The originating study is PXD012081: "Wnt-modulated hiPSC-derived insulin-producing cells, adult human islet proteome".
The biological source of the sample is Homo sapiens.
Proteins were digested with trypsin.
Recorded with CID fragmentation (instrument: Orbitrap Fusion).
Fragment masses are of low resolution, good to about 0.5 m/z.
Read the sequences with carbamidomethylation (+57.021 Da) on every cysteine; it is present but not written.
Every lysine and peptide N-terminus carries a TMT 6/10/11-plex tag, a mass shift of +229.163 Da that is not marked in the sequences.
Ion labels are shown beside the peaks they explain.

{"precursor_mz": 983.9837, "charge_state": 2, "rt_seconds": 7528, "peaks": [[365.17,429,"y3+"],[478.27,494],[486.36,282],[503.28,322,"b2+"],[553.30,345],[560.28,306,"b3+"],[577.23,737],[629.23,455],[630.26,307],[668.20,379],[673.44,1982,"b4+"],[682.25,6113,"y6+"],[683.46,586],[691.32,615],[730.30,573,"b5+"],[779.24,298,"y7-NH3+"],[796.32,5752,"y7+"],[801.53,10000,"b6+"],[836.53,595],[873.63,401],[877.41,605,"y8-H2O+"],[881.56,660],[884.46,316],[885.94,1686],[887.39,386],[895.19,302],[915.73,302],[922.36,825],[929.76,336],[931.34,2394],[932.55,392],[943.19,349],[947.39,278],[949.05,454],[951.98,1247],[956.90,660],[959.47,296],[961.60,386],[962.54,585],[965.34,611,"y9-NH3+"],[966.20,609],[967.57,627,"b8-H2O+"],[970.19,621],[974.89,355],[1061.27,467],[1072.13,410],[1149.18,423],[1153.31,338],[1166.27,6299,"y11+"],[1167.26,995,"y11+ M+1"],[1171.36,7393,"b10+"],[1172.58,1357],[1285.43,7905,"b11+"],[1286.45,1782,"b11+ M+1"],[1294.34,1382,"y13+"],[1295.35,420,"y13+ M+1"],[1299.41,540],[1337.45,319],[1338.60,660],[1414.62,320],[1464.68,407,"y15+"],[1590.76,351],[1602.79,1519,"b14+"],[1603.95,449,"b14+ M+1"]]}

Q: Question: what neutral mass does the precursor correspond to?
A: 1965.953 Da = 2 × (m/z − 1.00728).

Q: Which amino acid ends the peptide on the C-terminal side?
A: S, serine.

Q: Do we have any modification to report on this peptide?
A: No modification to report.

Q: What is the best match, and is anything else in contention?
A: SWGIGAPSSVNPGYCVS [99%]

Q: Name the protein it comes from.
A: Lithostathine-1-alpha (REG1A, P05451), residues 123 to 139.

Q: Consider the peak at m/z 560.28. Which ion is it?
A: The identity of the m/z 560.28 peak is b3+: the first 3 residues (SWG), charge 1+.

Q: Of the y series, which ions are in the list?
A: y3, y6, y7, y11, y13 and y15.